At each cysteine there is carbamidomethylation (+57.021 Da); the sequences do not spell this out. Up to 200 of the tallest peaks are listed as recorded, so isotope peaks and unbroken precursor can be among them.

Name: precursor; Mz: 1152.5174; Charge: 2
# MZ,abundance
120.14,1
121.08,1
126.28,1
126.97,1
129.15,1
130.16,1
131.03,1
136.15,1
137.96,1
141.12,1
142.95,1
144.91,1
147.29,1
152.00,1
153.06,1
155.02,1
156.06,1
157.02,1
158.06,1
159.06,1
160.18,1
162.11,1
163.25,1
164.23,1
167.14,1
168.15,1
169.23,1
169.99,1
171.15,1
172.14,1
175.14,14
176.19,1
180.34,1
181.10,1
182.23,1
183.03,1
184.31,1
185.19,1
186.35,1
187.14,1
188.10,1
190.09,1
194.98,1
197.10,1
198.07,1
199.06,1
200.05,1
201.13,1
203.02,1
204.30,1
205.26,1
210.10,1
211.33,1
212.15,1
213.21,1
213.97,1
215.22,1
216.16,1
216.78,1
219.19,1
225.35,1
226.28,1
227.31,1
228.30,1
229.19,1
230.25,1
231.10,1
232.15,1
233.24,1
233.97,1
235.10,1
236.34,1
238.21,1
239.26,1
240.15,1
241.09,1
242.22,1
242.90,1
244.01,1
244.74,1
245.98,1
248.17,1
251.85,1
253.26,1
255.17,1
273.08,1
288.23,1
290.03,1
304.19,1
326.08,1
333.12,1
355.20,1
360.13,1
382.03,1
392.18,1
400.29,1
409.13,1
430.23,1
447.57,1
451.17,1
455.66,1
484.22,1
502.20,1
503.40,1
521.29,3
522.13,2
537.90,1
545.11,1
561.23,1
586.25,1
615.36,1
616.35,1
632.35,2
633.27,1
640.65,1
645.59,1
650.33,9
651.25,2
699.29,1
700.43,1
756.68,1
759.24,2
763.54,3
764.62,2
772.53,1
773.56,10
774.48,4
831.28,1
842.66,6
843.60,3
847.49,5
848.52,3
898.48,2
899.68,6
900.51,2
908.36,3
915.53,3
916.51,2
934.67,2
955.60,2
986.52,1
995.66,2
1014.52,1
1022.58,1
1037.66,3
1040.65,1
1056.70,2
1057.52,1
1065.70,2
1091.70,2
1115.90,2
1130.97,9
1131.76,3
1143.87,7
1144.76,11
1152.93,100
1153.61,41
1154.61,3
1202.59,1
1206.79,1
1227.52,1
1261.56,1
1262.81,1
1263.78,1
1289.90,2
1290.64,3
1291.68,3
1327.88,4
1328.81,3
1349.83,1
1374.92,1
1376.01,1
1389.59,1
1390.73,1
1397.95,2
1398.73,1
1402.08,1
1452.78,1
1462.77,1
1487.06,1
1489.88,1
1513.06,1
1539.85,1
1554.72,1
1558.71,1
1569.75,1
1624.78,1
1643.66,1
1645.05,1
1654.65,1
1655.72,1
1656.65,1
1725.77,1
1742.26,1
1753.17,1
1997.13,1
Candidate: TIYEHDRVPAGWNDESGSDR
Estimated confidence: high, 99%
Mods: none; Calculated mass: 2303.0203 Da; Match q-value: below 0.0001; Source protein: Fatty acid synthase (MSMEI_4637, I7GCU8); Location: 2-21; Protein's organism: Mycolicibacterium smegmatis; Measured neutral mass: 2303.020 Da; Residues the ladder does not order: T1-I2, Y3-E4, H5-D6, P9-N13, S16-D19
Fragment assignments: Y immonium (136.15) | y1-NH3 (158.06) | y1 (175.14) | a2 (187.14) | b2-H2O (197.10) | b2 (215.22) | y2-NH3 (273.08) | y5 (521.29) | y6-H2O (632.35) | y6 (650.33) | y6 iso1 (651.25) | b6 (759.24) | y14^2+ (773.56) | b7-NH3 (898.48) | y16^2+ (899.68) | b7 (915.53) | b7 iso1 (916.51) | a8 (986.52) | b8 (1014.52) | prec-H2O^2+ (1143.87) | y12 (1290.64) | y13 (1389.59) | b13 (1539.85)

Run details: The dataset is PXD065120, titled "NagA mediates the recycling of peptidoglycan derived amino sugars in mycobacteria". Taxonomy: Mycolicibacterium smegmatis. Sample details: material: whole cells; medium: Middlebrook 7H9; time: mid-exponential phase (OD600 0.8); genotype: wild type. The proteins underwent trypsin digestion. Note that the instrument was Orbitrap Fusion. Fragment masses are of low resolution, good to about 0.5 m/z.